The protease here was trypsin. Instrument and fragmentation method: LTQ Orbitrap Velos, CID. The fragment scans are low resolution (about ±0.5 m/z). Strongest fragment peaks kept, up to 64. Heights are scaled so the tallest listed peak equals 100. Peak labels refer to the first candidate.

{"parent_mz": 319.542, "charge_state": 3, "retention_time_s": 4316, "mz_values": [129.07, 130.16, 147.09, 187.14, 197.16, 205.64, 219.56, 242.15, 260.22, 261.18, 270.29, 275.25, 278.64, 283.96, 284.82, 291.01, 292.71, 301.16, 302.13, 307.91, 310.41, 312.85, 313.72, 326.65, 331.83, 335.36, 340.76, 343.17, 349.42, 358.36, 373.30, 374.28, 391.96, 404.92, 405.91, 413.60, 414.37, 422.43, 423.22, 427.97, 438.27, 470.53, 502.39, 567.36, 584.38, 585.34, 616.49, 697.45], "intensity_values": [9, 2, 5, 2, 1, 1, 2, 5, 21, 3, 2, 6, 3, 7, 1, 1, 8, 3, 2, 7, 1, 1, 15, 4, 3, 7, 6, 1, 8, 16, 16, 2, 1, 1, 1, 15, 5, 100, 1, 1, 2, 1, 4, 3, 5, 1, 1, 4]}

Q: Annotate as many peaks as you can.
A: 422.43: y7²⁺, 260.22: y2, 358.36: y6²⁺, 373.30: y3, 413.60: y7-H2O²⁺ or y7-NH3²⁺, 313.72: parent-H2O³⁺, 129.07: y1-H2O, 292.71: b5²⁺, 349.42: b6²⁺ or y6-H2O²⁺, 584.38: b5, 147.09: y1, 697.45: b6, 502.39: y4, 567.36: b5-NH3, 374.28: y3 M+1, 438.27: b4-NH3, 585.34: b5 M+1

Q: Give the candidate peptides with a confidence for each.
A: IKVNELLK 98%